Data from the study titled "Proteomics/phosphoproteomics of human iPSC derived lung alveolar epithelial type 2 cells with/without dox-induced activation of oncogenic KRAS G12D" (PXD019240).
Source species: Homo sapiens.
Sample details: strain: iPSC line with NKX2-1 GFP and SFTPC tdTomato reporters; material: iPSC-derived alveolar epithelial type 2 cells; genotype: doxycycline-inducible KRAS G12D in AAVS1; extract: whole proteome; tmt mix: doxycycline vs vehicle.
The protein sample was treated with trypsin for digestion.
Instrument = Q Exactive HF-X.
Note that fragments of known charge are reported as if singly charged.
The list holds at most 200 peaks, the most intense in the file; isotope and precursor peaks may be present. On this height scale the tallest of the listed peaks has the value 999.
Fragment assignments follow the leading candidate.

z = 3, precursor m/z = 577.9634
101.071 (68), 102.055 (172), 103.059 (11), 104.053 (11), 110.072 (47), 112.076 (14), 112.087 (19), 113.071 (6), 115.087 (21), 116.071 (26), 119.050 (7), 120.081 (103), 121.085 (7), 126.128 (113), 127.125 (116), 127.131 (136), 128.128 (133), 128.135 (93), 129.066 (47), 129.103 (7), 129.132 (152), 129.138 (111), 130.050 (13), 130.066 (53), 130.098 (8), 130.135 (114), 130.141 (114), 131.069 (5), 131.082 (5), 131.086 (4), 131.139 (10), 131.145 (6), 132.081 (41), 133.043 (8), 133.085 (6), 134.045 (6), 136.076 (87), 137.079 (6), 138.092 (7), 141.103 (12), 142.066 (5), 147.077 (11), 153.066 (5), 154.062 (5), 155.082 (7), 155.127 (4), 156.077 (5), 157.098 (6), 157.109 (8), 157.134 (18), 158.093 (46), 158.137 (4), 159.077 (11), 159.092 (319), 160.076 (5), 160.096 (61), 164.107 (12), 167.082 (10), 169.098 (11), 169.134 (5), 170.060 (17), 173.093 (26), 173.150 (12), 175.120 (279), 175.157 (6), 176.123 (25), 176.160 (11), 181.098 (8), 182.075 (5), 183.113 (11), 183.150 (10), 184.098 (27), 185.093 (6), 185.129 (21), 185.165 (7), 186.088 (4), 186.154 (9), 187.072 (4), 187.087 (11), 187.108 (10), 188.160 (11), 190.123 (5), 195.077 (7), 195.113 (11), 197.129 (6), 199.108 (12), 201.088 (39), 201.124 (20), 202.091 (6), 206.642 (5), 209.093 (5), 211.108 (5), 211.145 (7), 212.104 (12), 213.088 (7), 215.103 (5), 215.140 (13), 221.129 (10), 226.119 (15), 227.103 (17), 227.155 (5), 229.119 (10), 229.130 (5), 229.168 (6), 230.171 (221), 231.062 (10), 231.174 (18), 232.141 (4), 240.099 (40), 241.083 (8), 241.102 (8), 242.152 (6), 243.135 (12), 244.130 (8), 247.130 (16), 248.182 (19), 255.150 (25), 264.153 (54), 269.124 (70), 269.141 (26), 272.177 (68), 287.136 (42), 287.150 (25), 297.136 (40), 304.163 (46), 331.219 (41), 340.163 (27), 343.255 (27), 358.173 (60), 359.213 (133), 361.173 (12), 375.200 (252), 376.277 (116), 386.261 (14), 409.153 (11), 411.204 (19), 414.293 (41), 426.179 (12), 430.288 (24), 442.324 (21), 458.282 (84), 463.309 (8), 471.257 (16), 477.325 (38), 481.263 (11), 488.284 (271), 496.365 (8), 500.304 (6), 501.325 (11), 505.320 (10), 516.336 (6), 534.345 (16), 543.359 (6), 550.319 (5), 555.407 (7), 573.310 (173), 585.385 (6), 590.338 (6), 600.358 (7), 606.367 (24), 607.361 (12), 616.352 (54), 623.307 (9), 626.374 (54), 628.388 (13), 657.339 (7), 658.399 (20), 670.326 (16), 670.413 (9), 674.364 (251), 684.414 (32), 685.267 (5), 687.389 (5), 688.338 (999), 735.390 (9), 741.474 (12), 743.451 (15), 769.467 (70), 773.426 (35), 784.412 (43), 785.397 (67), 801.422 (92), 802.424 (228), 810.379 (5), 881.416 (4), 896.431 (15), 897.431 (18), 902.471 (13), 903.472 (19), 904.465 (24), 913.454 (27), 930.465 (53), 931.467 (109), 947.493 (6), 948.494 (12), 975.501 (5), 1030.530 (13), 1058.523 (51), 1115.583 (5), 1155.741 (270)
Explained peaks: 175.120: y1 +R | 304.163: y2 +E | 375.200: y3 +A | 488.284: y4 +I | 674.364: y5 +W | 802.424: y6 +Q | 931.467: y7 +E | 359.213: b1 +[TMT6plex]-E | 458.282: b2 +V | 573.310: b3 +D | 688.338: b4 +D | 801.422: b5 +L | 930.465: b6 +E | 1058.523: b7 +Q | 157.109: y1-18 | 158.093: y1-17 | 287.136: y2-17 | 358.173: y3-17 | 471.257: y4-17 | 657.339: y5-17 | 784.412: y6-18 | 785.397: y6-17 | 913.454: y7-18 | 670.326: b4-18 | 331.219: a1 | 430.288: a2 | 773.426: a5 | 902.471: a6 | 1030.530: a7 | 157.134: int IA-28 | 173.093: int AE-28 | 185.129: int IA | 187.108: int VD-28 | 201.088: int AE | 201.124: int DL-28 | 215.103: int VD | 215.140: int LE-28 | 229.119: int DL | 231.062: int DD | 243.135: int LE | 101.071: imm(Q) | 102.055: imm(E) | 112.087: imm(R-17) | 159.092: imm(W) | 230.171: whole tag | 126.128: tag reporter | 127.125: tag reporter | 127.131: tag reporter | 128.128: tag reporter | 128.135: tag reporter | 129.132: tag reporter | 129.138: tag reporter | 130.135: tag reporter | 130.141: tag reporter | 131.139: tag reporter | 131.145: tag reporter | 103.059: imm(E) 13C | 158.137: int IA-28 13C | 160.096: imm(W) 13C | 176.123: y1 13C | 202.091: int AE 13C | 231.174: whole tag 13C
Suggested sequence: [TMT6plex]-EVDDLEQWIAER, probability 99%
Molecular formula: C73[13C]4H119N18[15N]O26
Precursor mass error: +0.3 ppm
Bonds covered: 11 of 11
From protein: Spectrin beta chain, non-erythrocytic 1 (SPTBN1, Q01082)
Protein positions: 1706-1717
Organism: Homo sapiens
Order not shown by the fragments: none